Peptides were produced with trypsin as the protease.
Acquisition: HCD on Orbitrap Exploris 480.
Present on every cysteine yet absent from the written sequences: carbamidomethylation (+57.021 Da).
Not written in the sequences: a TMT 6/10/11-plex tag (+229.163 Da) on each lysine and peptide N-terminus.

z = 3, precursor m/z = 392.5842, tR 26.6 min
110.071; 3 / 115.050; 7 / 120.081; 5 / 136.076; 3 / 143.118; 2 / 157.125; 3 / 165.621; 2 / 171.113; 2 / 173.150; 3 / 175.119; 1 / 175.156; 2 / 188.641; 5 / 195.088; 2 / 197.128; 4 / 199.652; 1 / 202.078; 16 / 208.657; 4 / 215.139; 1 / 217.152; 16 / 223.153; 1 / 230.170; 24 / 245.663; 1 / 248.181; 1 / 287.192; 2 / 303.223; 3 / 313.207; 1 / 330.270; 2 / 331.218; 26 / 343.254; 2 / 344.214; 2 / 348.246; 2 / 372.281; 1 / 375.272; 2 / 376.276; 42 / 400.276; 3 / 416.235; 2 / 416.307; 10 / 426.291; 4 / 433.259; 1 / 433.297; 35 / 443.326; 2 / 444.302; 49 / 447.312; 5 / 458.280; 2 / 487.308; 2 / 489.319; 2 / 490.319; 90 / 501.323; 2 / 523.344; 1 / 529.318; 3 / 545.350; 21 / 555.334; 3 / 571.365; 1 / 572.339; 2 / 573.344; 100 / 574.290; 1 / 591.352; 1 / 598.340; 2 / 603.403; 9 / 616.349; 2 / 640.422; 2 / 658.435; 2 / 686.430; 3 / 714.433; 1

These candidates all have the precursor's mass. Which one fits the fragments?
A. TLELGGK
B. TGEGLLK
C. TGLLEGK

Candidate A. Per candidate, the matched b and y ions number 11 for A, 3 for B and 6 for C.

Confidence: 99%
Ions assigned: y1 at 376.276, y1++ at 188.641, y2 at 433.297, y2++ at 217.152, y3 at 490.319, y3++ at 245.663, y4 at 603.403, b1 at 331.218, b2 at 444.302, b3 at 573.344, b4 at 686.430, y5-H2O at 714.433, b2-H2O at 426.291, b3-H2O at 555.334, a1 at 303.223, a2 at 416.307, a3 at 545.350, a4 at 658.435, internal-GG at 115.050, internal-LG-CO at 143.118, internal-LG at 171.113, whole tag at 230.170